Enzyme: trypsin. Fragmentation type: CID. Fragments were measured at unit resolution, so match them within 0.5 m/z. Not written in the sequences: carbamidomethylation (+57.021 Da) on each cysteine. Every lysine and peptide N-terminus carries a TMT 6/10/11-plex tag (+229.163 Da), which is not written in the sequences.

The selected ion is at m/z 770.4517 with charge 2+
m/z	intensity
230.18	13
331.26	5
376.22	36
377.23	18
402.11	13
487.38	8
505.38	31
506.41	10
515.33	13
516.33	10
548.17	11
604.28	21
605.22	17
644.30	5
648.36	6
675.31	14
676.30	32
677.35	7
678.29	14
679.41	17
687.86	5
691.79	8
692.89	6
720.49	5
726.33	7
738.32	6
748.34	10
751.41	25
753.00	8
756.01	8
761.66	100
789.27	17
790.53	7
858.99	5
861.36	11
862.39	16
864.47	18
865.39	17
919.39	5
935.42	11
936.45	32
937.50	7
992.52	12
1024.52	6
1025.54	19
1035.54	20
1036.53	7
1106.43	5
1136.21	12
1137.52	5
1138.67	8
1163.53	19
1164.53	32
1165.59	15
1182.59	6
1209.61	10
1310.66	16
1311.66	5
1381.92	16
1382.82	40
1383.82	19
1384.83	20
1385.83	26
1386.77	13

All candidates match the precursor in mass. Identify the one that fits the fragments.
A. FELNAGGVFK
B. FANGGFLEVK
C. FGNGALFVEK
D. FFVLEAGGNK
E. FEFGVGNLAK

C fits best.

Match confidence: high
Annotated peaks:
  376.22 y1
  505.38 y2
  604.28 y3
  751.41 y4
  864.47 y5
  935.42 y6
  992.52 y7
  1106.43 y8
  1163.53 y9
  548.17 b3
  605.22 b4
  676.30 b5
  789.27 b6
  936.45 b7
  1035.54 b8
  1164.53 b9
  487.38 y2-H2O
  919.39 b7-NH3
  648.36 a5
  761.66 parent-H2O++
  506.41 y2 isotope
  677.35 b5 isotope
  937.50 b7 isotope
  1036.53 b8 isotope
  1165.59 b9 isotope